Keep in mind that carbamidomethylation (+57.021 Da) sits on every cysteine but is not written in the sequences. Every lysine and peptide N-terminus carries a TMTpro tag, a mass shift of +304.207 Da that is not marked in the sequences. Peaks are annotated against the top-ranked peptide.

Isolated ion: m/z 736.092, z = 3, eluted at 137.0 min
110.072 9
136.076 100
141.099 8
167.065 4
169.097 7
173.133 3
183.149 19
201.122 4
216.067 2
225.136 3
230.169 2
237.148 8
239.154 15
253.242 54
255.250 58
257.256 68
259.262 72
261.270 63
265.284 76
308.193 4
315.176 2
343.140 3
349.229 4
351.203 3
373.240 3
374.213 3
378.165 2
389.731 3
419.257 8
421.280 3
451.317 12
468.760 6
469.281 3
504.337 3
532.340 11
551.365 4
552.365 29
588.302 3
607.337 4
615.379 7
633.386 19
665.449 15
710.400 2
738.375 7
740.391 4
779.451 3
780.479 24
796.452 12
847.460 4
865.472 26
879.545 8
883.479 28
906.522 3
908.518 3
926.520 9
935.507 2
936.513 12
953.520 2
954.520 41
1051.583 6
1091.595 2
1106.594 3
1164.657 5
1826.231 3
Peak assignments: 136.08 -> immonium Y, 378.17 -> internal-YVD, 419.26 -> b1, 451.32 -> y1, 532.34 -> b2, 552.37 -> y2, 588.30 -> internal-PLYVD, 615.38 -> b3-H2O, 633.39 -> b3, 665.45 -> y3, 780.48 -> y4, 796.45 -> b4, 865.47 -> b5-H2O, 879.55 -> y5, 883.48 -> b5, 926.52 -> a6, 936.51 -> b6-H2O, 954.52 -> b6, 1051.58 -> b7, 1164.66 -> b8
Peptide candidates:
#1 NLTYSAPLYVDITK [confident, 99%]
Chemical formula: C90[13C]14H166N18[15N]4O29
Calculated monoisotopic mass: 2205.2542 Da
Intensity explained: 40%
Bond coverage: 13 of 13
Neutral mass: 2205.254 Da
Order taken from the database: none

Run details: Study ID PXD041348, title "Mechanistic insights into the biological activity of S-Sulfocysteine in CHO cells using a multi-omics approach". The sample was sourced from Cricetulus griseus. The study examines how S-sulfocysteine, a cysteine derivative used in feeds, is taken up and metabolized by antibody-producing CHO-K1 GS cells during a fed-batch process. Cells fed cysteine or S-sulfocysteine were sampled over culture days for metabolomics and TMT-based proteomics. These runs are high-pH fractions of one TMT-multiplexed day-10 proteome sample. Cleavage enzyme: trypsin. Note that the instrument was timsTOF Pro.